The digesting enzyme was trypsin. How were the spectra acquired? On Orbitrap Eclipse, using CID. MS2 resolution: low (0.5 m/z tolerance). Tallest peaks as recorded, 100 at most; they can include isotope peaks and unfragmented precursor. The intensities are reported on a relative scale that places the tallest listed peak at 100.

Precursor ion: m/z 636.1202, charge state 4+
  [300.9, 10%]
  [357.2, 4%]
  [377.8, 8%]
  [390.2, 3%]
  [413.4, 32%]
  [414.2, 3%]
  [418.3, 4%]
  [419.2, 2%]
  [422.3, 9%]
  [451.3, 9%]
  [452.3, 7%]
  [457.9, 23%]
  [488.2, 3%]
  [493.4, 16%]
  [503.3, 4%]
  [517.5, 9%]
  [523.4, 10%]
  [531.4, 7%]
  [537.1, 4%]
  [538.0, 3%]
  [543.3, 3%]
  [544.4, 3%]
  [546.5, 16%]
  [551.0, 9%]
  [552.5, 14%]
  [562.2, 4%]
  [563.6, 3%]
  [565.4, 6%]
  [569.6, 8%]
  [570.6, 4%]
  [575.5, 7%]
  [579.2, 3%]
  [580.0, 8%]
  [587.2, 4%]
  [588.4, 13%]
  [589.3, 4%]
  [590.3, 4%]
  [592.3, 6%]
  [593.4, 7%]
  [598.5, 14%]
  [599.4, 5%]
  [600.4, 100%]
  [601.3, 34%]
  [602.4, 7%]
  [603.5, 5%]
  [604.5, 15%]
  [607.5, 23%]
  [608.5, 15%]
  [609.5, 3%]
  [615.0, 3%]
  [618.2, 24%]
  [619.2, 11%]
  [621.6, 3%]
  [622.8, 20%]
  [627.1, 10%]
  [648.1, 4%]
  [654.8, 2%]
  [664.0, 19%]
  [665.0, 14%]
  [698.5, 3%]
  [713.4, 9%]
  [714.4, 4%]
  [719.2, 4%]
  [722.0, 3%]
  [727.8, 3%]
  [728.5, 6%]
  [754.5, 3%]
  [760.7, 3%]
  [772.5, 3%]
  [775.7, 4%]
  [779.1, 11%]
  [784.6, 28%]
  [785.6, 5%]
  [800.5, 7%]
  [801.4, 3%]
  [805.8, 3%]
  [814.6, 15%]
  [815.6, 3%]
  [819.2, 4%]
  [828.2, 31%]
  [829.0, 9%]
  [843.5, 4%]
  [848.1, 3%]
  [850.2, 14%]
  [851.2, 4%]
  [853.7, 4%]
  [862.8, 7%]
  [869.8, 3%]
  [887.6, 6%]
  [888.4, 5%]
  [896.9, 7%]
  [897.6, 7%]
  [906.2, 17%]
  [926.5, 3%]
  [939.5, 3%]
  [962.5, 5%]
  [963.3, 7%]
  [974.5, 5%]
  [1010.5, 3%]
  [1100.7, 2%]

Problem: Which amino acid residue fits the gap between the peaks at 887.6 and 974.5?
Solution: Observed difference: 86.9. Matching residue: serine (S). Residue mass: 87.0.

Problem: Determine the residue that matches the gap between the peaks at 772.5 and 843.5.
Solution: Taking the difference yields 71.0, in agreement with alanine (A), residue mass 71.0.

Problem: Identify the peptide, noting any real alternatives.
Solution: (tmtpro)-LLGPSAAADILQLSSSLPLQSR, probability 0.99

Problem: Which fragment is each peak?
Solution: 600.4 = y5 | 300.9 = y5++ | 713.4 = y6 | 800.5 = y7 | 887.6 = y8 | 974.5 = y9 | 779.1 = y14++ | 814.6 = y15++ | 850.2 = y16++ | 418.3 = b1 | 531.4 = b2 | 588.4 = b3 | 772.5 = b5 | 843.5 = b6 | 1100.7 = b9 | 551.0 = b9++ | 664.0 = b11++ | 784.6 = b13++ | 828.2 = b14++ | 906.2 = b16-H2O++ | 589.3 = b3 isotope | 601.3 = y5 isotope | 714.4 = y6 isotope | 801.4 = y7 isotope